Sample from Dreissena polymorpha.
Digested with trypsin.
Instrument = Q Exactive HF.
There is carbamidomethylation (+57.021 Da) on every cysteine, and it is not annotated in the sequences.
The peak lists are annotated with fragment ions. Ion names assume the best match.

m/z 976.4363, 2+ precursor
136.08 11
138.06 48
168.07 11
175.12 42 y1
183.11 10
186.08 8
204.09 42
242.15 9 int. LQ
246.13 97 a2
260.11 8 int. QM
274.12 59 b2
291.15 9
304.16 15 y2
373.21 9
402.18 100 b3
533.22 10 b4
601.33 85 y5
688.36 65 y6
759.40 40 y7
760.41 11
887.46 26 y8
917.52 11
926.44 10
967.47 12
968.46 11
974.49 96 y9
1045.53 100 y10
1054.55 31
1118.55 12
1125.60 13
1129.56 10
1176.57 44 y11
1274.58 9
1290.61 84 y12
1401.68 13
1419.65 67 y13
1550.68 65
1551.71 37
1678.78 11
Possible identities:
* CLQMENMASQASPSIER [very strong, 99%]
Formula: C77H130N24O29S3
Precursor error: -0.9 ppm
Intensity explained: 70%
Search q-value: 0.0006
Taxon: Dreissena polymorpha
Specificity: one end was not made by the enzyme
Stretches of unproven order: C1-L2, P13-I15